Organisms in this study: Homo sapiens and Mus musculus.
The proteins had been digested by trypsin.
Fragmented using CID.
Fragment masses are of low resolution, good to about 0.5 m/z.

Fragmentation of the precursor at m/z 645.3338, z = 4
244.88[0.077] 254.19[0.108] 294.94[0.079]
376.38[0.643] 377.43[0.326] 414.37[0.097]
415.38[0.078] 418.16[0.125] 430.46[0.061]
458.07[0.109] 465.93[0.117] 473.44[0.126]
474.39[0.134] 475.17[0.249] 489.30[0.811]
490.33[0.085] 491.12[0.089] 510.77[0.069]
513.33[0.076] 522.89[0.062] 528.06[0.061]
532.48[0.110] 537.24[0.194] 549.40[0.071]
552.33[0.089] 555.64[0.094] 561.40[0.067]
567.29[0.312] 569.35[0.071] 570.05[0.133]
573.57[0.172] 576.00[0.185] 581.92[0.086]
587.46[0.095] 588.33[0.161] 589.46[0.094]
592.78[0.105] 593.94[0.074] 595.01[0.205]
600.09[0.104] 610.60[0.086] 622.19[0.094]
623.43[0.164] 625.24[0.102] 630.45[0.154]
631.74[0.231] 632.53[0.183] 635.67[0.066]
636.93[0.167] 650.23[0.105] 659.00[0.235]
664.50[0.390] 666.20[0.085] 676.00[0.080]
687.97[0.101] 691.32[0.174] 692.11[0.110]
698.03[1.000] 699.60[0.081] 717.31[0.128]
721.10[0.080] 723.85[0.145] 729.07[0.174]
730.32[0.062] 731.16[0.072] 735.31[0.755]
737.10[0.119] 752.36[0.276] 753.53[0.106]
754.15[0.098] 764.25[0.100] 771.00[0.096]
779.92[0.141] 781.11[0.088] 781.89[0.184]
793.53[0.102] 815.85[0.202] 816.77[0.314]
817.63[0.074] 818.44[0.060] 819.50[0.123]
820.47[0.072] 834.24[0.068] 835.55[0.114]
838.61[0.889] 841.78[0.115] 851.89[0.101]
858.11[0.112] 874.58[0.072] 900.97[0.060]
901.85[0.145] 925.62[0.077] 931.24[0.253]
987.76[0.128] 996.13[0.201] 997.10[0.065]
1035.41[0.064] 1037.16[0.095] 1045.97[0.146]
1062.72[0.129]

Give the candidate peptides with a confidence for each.
[TMT6plex]-MATVWDEAEQDGIGEEVLK[TMT6plex]
Match confidence: very high, 99%
Next best: none close

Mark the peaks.
y1 = 376.38 | y2 = 489.30 | y3 = 588.33 | y3^2 = 294.94 | y9^2 = 595.01 | y10^2 = 659.00 | b7 = 1062.72 | b12^2 = 781.89 | b13^2 = 838.61 | b16^2 = 996.13 | y2 isotope = 490.33